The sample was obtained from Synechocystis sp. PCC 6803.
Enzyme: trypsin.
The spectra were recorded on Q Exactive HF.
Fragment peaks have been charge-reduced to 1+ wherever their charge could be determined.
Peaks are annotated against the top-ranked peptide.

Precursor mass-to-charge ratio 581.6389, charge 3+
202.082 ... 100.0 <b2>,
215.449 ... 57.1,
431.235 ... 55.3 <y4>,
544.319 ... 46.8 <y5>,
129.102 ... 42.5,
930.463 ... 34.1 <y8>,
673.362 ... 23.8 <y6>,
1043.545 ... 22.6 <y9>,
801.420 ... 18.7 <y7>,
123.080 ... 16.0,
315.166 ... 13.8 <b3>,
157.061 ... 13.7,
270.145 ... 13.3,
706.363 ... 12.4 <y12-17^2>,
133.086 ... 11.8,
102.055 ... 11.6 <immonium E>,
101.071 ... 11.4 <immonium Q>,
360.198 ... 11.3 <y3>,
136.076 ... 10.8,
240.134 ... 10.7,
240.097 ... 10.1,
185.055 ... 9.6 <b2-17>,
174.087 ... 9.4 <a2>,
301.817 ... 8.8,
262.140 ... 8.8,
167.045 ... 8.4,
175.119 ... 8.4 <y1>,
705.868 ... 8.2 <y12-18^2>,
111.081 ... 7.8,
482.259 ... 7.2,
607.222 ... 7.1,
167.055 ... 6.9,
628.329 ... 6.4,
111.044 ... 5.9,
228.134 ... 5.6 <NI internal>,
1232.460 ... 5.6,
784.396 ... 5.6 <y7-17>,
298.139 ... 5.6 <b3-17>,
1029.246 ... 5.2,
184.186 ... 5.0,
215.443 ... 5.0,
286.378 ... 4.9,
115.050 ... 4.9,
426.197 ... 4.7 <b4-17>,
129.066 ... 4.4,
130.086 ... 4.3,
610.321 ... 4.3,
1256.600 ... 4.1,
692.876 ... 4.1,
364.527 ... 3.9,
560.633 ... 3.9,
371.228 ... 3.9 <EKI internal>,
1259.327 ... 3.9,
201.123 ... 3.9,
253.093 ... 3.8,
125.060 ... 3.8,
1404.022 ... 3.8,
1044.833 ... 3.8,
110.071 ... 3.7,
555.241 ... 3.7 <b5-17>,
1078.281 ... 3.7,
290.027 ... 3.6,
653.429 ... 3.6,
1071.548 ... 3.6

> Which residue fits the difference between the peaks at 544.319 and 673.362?
Difference 129.043, in line with glutamate (E) (residue mass 129.043).

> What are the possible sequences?
SNIQEKIEQELANAR, confident, 99%